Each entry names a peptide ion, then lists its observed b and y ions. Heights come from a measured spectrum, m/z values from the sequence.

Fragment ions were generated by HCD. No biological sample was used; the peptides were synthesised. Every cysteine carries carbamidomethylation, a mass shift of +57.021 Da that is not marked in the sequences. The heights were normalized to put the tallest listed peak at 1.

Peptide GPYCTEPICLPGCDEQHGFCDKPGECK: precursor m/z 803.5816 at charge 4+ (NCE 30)
* 147.113;0.004 [y1]
* 155.081;0.035 [b2]
* 307.143;0.062 [y2]
* 318.145;0.022 [b3]
* 436.186;0.004 [y3]
* 478.175;0.042 [b4]
* 488.212;0.005 [y12+++]
* 493.208;0.015 [y4]
* 497.210;0.003 [y8++]
* 579.223;0.020 [b5]
* 590.260;0.203 [y5]
* 599.255;0.043 [y10++]
* 622.912;0.004 [y15+++]
* 667.784;0.020 [y11++]
* 674.270;0.406 [y17+++]
* 708.266;0.219 [b6]
* 711.964;0.025 [y18+++]
* 718.355;0.106 [y6]
* 731.814;0.005 [y12++]
* 796.335;0.039 [y13++]
* 805.319;0.070 [b7]
* 833.382;0.018 [y7]
* 835.354;0.026 [y21+++]
* 853.849;0.029 [y14++]
* 918.403;0.243 [b8]
* 933.864;0.052 [y15++]
* 962.375;0.134 [y16++]
* 965.394;0.025 [y24+++]
* 993.413;0.029 [y8]
* 1010.901;1.000 [y17++]
* 1067.443;0.072 [y18++]
* 1078.433;0.136 [b9]
* 1140.481;0.021 [y9]
* 1147.458;0.060 [y19++]
* 1191.517;0.036 [b10]
* 1197.503;0.056 [y10]
* 1252.527;0.007 [y21++]
* 1334.562;0.036 [y11]

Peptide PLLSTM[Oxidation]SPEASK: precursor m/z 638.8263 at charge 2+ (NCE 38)
* 147.113;0.150 [y1]
* 211.144;1.000 [b2]
* 234.145;0.121 [y2]
* 305.182;0.151 [y3]
* 324.228;0.115 [b3]
* 411.260;0.029 [b4]
* 433.700;0.011 [y8++]
* 434.225;0.037 [y4]
* 531.277;0.523 [y5]
* 618.309;0.198 [y6]
* 746.375;0.027 [b7]
* 765.345;0.064 [y7]
* 866.392;0.070 [y8]
* 953.424;0.181 [y9]
* 972.471;0.016 [b9]
* 1066.509;0.142 [y10]
* 1179.593;0.031 [y11]

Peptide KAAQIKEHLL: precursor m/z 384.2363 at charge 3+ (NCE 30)
* 132.102;1.000 [y1]
* 200.139;0.168 [b2]
* 245.186;0.378 [y2]
* 271.176;0.261 [b3]
* 440.766;0.160 [y7++]
* 453.761;0.999 [b8++]
* 476.285;0.260 [y8++]
* 510.303;0.236 [b9++]
* 511.287;0.285 [y4]
* 511.803;0.808 [y9++]
* 639.382;0.213 [y5]
* 752.466;0.180 [y6]

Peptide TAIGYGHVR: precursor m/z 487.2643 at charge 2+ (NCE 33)
* 173.092;0.298 [b2]
* 175.119;0.089 [y1]
* 234.638;0.011 [y4++]
* 274.187;0.032 [y2]
* 286.176;0.020 [b3]
* 316.169;0.045 [y5++]
* 343.198;0.016 [b4]
* 344.680;0.094 [y6++]
* 401.222;0.123 [y7++]
* 411.246;0.030 [y3]
* 436.741;0.022 [y8++]
* 468.268;0.198 [y4]
* 631.331;0.163 [y5]
* 688.353;1.000 [y6]
* 700.341;0.004 [b7]
* 801.437;0.366 [y7]
* 872.474;0.033 [y8]

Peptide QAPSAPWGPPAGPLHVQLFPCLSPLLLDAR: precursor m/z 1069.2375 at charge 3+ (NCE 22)
* 200.103;0.106 [b2]
* 246.156;0.137 [y2]
* 297.156;0.027 [b3]
* 361.183;0.018 [y3]
* 384.188;0.032 [b4]
* 455.225;0.428 [b5]
* 587.351;0.016 [y5]
* 627.847;0.283 [y11++]
* 701.382;0.068 [y12++]
* 732.873;0.017 [b15++]
* 738.357;0.077 [b7]
* 782.407;0.019 [b16++]
* 795.378;0.129 [b8]
* 797.488;0.087 [y7]
* 846.436;0.057 [b17++]
* 884.520;0.089 [y8]
* 902.978;0.127 [b18++]
* 940.017;0.021 [y16++]
* 976.513;0.465 [b19++]
* 1045.085;0.039 [y18++]
* 1073.596;0.100 [y19++]
* 1157.635;0.084 [y10]
* 1157.641;0.084 [y21++]
* 1161.596;0.041 [b22++]
* 1205.112;0.033 [b23++]
* 1206.167;0.507 [y22++]
* 1234.678;0.321 [y23++]
* 1254.688;0.583 [y11]
* 1327.679;0.043 [b14]
* 1327.717;0.043 [y24++]
* 1376.244;1.000 [y25++]
* 1401.756;0.114 [y12]
* 1411.762;0.063 [y26++]
* 1480.778;0.030 [b28++]
* 1503.805;0.183 [y28++]
* 1514.840;0.041 [y13]
* 1642.899;0.030 [y14]

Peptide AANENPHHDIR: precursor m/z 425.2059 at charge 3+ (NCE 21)
* 143.081;0.180 [b2]
* 175.119;0.014 [y1]
* 257.124;0.010 [b3]
* 288.203;0.209 [y2]
* 339.178;0.014 [y5++]
* 387.704;0.053 [y6++]
* 403.230;0.036 [y3]
* 444.725;0.075 [y7++]
* 509.247;0.107 [y8++]
* 540.289;0.017 [y4]
* 566.268;1.000 [y9++]
* 601.787;0.312 [y10++]
* 774.401;0.058 [y6]

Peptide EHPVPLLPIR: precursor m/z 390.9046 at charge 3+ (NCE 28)
* 175.119;0.146 [y1]
* 193.132;0.195 [y3++]
* 232.119;0.004 [b4++]
* 249.674;0.016 [y4++]
* 267.109;0.087 [b2]
* 280.645;0.063 [b5++]
* 288.203;0.081 [y2]
* 354.742;0.014 [y6++]
* 364.162;0.031 [b3]
* 385.256;1.000 [y3]
* 463.230;0.242 [b4]
* 498.340;0.153 [y4]
* 560.283;0.107 [b5]
* 611.424;0.029 [y5]
* 673.367;0.356 [b6]
* 708.477;0.015 [y6]
* 786.451;0.013 [b7]